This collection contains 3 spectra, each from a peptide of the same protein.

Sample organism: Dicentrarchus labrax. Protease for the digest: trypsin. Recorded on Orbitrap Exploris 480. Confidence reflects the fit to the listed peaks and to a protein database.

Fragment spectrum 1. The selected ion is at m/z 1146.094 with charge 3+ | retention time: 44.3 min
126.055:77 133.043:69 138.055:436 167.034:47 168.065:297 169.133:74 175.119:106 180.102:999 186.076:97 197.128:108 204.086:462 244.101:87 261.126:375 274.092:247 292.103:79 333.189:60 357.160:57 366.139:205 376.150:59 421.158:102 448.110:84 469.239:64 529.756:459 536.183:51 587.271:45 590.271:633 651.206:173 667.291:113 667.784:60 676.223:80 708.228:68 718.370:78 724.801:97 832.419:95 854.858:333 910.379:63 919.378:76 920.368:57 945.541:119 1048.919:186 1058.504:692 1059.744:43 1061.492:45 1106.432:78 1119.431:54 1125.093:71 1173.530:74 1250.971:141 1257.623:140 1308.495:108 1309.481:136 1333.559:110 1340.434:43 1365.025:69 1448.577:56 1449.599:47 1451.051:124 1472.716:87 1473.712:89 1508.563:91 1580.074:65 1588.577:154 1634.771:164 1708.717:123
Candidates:
#1 LM[+15.9949]C[+57.0215]N[+0.9840]GDLDC[+57.0215]EDGSDEPYDC[+57.0215]DPENKPC[+57.0215]GTR, 0.99
Fragment ions:
175.119	y1
333.189	y3
590.271	y5
718.370	y6
832.419	y7
1058.504	y9
529.756	y9²⁺
1173.530	y10
587.271	y10²⁺
1333.559	y11
667.291	y11²⁺
1448.577	y12
724.801	y12²⁺
1708.717	y14
854.858	y14²⁺
919.378	y15²⁺
1048.919	y18²⁺
1106.432	y19²⁺
1250.971	y21²⁺
1308.495	y22²⁺
1365.025	y23²⁺
1451.051	y25²⁺
1508.563	y26²⁺
1588.577	y27²⁺
261.126	b2
421.158	b3
536.183	b4
708.228	b6
1340.434	b11
910.379	y15-H2O²⁺
1580.074	y27-NH3²⁺
197.128	b2-CH4SO
357.160	b3-CH4SO
376.150	PYD internal
448.110	C[+57.0215]N[+0.9840]GD internal
469.239	PENK internal
651.206	PYDC[+57.0215]D internal
133.043	imm(C(cam))

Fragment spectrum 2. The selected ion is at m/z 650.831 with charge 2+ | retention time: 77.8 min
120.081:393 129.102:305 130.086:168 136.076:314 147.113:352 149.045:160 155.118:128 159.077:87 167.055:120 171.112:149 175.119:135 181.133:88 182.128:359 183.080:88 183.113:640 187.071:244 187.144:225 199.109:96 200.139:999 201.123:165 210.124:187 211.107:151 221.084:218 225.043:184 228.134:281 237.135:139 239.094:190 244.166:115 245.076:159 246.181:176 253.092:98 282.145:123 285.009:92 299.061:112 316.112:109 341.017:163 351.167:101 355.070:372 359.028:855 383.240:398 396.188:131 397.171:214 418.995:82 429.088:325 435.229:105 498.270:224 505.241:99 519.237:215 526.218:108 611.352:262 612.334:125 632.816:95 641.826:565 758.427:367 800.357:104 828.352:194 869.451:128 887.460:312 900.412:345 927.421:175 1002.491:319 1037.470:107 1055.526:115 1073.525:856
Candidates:
#1 QVADEFLDHVK, 0.99
Fragment ions:
147.113	y1
246.181	y2
383.240	y3
498.270	y4
611.352	y5
758.427	y6
887.460	y7
1002.491	y8
1073.525	y9
228.134	b2
129.102	y1-H2O
130.086	y1-NH3
869.451	y7-H2O
435.229	y7-H2O²⁺
210.124	b2-H2O
211.107	b2-NH3
282.145	b3-NH3
396.188	b4-H2O
397.171	b4-NH3
526.218	b5-NH3
900.412	b8-H2O
1037.470	b9-H2O
519.237	b9-H2O²⁺
200.139	a2
641.826	precursor-H2O²⁺
159.077	AD-CO internal
171.112	VA internal
187.071	AD internal
237.135	HV internal
245.076	DE internal
253.092	DH internal
316.112	ADE internal
120.081	imm(F)

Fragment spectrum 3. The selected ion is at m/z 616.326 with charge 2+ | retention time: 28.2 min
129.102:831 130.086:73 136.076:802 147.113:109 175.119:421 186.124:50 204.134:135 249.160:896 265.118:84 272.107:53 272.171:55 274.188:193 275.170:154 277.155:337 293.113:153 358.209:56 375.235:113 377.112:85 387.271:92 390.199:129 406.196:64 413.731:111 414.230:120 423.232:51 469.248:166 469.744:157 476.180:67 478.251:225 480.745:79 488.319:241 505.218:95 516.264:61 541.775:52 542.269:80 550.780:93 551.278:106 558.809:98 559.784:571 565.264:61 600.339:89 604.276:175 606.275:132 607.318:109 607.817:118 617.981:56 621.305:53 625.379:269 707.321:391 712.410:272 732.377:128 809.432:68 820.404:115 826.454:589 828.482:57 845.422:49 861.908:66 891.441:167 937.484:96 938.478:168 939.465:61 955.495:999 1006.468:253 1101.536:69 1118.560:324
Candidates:
#1 IYENSHTLVR, 0.99
Fragment ions:
175.119	y1
274.188	y2
387.271	y3
488.319	y4
625.379	y5
712.410	y6
826.454	y7
413.731	y7²⁺
955.495	y8
478.251	y8²⁺
1118.560	y9
559.784	y9²⁺
277.155	b2
406.196	b3
809.432	y7-NH3
937.484	y8-H2O
938.478	y8-NH3
469.248	y8-H2O²⁺
1101.536	y9-NH3
550.780	y9-H2O²⁺
249.160	a2
607.318	precursor-H2O²⁺
607.817	precursor-NH3²⁺
265.118	YE-CO internal
293.113	YE internal
136.076	imm(Y)
551.278	y9-H2O²⁺ M+1

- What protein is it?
  Complement component C9 (A0A8C4F532).

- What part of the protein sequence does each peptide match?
  LMCNGDLDCEDGSDEPYDCDPENKPCGTR (174-202), IYENSHTLVR (273-282), QVADEFLDHVK (366-376).

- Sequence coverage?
  They cover 50 of 654 residues (8%).